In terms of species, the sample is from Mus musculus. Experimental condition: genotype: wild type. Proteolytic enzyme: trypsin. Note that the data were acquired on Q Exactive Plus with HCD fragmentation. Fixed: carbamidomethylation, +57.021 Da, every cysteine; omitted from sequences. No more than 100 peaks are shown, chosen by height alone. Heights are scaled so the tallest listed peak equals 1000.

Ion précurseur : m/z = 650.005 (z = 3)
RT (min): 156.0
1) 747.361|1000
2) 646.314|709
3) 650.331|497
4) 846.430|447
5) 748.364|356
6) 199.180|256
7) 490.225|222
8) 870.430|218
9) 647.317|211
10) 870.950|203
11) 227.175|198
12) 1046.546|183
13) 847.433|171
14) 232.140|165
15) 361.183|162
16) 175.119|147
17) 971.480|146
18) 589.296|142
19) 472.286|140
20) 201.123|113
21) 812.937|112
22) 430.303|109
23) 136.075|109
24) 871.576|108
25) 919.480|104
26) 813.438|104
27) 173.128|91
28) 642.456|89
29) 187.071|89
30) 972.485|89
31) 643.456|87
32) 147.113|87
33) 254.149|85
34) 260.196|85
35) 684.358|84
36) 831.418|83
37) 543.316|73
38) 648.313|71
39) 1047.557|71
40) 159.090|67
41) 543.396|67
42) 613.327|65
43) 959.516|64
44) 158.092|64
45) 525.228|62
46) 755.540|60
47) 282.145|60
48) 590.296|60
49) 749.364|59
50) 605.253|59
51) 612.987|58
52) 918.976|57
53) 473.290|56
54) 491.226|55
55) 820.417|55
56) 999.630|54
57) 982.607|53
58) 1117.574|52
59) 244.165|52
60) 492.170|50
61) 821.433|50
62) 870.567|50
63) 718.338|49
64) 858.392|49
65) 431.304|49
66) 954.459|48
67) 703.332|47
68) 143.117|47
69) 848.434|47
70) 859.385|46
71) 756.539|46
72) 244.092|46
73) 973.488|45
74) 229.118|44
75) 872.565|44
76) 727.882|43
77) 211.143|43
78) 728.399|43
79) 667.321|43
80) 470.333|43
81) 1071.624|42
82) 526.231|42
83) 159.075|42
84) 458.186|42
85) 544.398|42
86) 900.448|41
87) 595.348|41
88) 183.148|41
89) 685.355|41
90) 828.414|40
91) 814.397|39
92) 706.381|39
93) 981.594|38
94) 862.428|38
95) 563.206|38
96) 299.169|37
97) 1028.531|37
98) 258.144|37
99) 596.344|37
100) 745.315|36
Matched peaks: y1 +R (175.119) | y2 +G (232.140) | y3 +E (361.183) | y4 +E (490.225) | y5 +V (589.296) | y6 +G (646.314) | y7 +T (747.361) | y8 +V (846.430) | y9 +I (959.516) | y10 +S (1046.546) | y11 +A (1117.574) | b2 +IL (227.175) | b6 (684.358) | b7 +F (831.418) | y1-NH3 (158.092) | y8-H2O (828.414) | y10-H2O (1028.531) | b7-NH3 (814.397) | b9-H2O (971.480) | a2 (199.180) | internal AS (159.075) | internal SI-CO (173.128) | internal EG (187.071) | internal SI (201.123) | internal LD (229.118) | internal VTG (258.144) | internal LDDN (458.186) | internal DDNF (492.170) | y4 iso1 (491.226) | y5 iso1 (590.296) | y6 iso1 (647.317) | b6 iso1 (685.355) | y7 iso1 (748.364) | y7 iso2 (749.364) | y8 iso1 (847.433) | y8 iso2 (848.434) | b9-H2O iso1 (972.485) | b9-H2O iso2 (973.488) | y10 iso1 (1047.557)
First choice: ILLDDNFASIVTGVEEGR
Match probability: 99%
Other candidates: -
Molecular formula: C85H138N22O30
Matched intensity: 57%
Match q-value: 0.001
Observed mass: 1946.993 Da
Order not shown by the fragments: L3-N6